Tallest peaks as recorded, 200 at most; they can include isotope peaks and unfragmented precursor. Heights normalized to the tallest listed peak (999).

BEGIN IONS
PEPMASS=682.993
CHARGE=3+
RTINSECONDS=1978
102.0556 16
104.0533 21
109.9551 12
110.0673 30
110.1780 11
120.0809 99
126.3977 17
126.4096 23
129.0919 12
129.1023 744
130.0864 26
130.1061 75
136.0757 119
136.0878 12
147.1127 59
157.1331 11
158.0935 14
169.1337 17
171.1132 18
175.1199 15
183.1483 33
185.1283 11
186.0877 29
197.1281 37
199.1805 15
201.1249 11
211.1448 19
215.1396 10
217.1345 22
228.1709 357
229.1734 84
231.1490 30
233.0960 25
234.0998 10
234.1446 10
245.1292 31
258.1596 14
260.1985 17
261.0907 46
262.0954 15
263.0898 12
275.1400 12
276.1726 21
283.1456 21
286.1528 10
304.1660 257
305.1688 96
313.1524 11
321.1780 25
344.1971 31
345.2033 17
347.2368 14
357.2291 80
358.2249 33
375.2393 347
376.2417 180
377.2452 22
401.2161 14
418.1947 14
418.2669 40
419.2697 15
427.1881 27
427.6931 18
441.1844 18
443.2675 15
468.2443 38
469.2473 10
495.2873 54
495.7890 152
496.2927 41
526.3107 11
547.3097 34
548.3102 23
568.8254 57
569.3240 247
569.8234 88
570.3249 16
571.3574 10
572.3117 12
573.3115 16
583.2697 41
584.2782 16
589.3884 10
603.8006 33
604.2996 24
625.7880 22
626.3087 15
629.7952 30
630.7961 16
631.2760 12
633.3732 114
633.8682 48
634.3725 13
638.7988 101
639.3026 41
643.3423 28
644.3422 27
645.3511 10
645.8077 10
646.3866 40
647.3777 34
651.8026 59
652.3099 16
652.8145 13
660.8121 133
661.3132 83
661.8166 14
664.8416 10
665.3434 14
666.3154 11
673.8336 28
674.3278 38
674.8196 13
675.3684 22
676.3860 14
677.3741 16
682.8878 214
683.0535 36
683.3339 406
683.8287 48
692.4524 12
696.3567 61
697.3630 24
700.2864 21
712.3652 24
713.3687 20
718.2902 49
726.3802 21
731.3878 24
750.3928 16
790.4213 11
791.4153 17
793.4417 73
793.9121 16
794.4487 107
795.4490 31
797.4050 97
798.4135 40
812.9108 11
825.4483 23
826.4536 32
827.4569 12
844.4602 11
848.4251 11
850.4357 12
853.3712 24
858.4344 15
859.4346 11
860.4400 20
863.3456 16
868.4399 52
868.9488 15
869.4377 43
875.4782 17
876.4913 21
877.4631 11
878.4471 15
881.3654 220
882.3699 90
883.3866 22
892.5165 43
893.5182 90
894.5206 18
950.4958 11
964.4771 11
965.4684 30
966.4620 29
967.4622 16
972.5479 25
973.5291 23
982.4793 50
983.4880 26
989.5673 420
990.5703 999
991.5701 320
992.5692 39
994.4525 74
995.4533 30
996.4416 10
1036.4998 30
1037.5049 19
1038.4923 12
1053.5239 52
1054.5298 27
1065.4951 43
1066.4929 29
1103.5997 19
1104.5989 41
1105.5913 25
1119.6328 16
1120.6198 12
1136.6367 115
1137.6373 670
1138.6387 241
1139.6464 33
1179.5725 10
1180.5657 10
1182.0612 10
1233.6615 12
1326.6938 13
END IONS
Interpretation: DERTESYIANATLDFSSK, 99%
Theoretical neutral mass: 2045.9542 Da; Explained intensity: 22%; Cleavages seen: 13 of 17; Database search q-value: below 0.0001; Organism: Cellulophaga lytica
Interpreted peaks: 102.0556: E immonium; 120.0809: F immonium; 129.1023: y1-18; 130.0864: y1-17; 130.1061: y1-18+i; 136.0757: Y immonium; 147.1127: y1; 234.1446: y2; 321.1780: y3; 441.1844: b7^2; 468.2443: y4; 469.2473: y4+i; 583.2697: y5; 584.2782: y5+i; 625.7880: b11^2; 631.2760: b5; 665.3434: y12^2; 696.3567: y6; 697.3630: y6+i; 700.2864: b6-18; 718.2902: b6; 797.4050: y7; 798.4135: y7+i; 850.4357: y8-18; 853.3712: a7; 863.3456: b7-18; 868.4399: y8; 869.4377: y8+i; 881.3654: b7; 882.3699: b7+i; 964.4771: y9-18; 965.4684: y9-17; 982.4793: y9; 983.4880: y9+i; 994.4525: b8; 995.4533: b8+i; 1036.4998: y10-17; 1037.5049: y10-17+i; 1053.5239: y10; 1054.5298: y10+i; 1065.4951: b9; 1066.4929: b9+i
Probable second peptide in the scan: VKFPVFVEASIK/2 at m/z 682.41, with 228.1709: b2; 260.1985: y2; 375.2393: b3; 418.2669: y4; 547.3097: y5; 571.3574: b5; 793.4417: y7; 892.5165: y8; 989.5673: y9; 1136.6367: y10

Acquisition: Species listed for the study: Cellulophaga lytica and Pseudosulfitobacter pseudonitzschiae. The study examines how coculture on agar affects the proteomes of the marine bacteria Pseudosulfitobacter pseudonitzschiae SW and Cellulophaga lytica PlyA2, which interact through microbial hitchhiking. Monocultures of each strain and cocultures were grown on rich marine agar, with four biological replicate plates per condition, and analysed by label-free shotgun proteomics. Enzyme: trypsin. Mass spectrometer Orbitrap Exploris 480, fragmentation HCD.